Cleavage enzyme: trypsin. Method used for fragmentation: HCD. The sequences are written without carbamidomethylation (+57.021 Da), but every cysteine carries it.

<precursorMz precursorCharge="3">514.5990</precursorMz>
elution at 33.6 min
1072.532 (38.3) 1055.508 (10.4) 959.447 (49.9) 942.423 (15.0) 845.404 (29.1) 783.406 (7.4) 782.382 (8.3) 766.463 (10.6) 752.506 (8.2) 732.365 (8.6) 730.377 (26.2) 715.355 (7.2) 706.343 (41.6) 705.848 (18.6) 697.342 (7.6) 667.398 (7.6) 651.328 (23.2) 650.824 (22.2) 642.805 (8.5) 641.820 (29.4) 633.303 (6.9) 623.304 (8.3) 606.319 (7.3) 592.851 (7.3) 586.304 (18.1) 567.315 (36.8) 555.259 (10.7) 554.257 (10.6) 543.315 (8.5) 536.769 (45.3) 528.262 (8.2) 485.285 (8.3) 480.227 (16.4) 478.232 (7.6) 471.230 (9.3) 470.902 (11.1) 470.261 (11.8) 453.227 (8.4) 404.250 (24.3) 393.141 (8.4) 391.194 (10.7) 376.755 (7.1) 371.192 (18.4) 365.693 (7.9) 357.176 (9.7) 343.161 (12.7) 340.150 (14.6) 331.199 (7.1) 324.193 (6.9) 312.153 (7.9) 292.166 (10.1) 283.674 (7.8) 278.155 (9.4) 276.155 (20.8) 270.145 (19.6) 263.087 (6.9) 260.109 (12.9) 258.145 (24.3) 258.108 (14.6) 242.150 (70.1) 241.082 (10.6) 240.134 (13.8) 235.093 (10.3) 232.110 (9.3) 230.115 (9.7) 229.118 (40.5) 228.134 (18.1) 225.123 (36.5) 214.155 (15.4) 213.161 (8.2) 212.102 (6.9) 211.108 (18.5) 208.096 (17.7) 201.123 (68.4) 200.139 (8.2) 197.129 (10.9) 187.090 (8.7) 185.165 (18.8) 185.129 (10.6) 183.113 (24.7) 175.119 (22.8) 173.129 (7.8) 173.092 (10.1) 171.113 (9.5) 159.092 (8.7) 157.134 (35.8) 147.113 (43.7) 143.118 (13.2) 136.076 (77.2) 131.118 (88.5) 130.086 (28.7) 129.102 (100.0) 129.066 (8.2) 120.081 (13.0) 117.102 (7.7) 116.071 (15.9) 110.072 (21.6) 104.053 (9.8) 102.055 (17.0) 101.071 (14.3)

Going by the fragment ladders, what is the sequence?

A neutral mass of 1540.775 Da follows from the precursor at m/z 514.5990 with charge 3+.

From a start of water plus a proton (19.018), the y ions read from the C-terminal end:
y1 147.113: +128.095 = K
y2 276.155: +129.042 = E
y3 404.250: +128.095 = K
y4 567.315: +163.065 = Y
y5 730.377: +163.062 = Y
y6 845.404: +115.027 = D
y7 959.447: +114.043 = N
y8 1072.532: +113.085 = L/I
Last y -> MH+ (whole peptide): 469.25 = a gap of unknown composition

b series read N-terminus first; origin at a proton (1.007):
b2 242.150: +241.143 = a gap that may be L/I + Q (this step gives no order)
b3 371.192: +129.042 = E
b4 470.261: +99.069 = V

Partial sequence: {241.143}EVLNDYYKEK. Mass does not tell L from I, so L stands for either.

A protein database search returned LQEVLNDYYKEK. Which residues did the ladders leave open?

241.143: LQ, 241.143 by calculation
Peptide mass: 1540.777 Da (calculated).

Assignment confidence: high
Peak annotations: immonium Q = 101.071 | immonium E = 102.055 | y1-H2O+ = 129.102 | y1-NH3+ = 130.086 | immonium Y = 136.076 | y1+ = 147.113 | int VL-CO = 185.165 | int LN-CO = 200.139 | int EV-CO = 201.123 | int EV-H2O = 211.108 | int VL = 213.161 | a2+ = 214.155 | b2-NH3+ = 225.123 | int LN = 228.134 | int EV = 229.118 | int QE-CO = 230.115 | b2+ = 242.150 | int QE = 258.108 | y2-H2O+ = 258.145 | y2+ = 276.155 | int YK = 292.166 | int LND = 343.161 | y5-NH3++ = 357.176 | y5++ = 365.693 | b3+ = 371.192 | int NDY = 393.141 | y3+ = 404.250 | b4+ = 470.261 | y7++ = 480.227 | y8++ = 536.769 | y4+ = 567.315 | y9++ = 586.304 | y10-H2O++ = 641.820 | y10++ = 650.824 | y10++ 13C = 651.328 | y11-H2O++ = 705.848 | y11-NH3++ = 706.343 | y5+ = 730.377 | y6+ = 845.404 | y7-NH3+ = 942.423 | y7+ = 959.447 | y8-NH3+ = 1055.508 | y8+ = 1072.532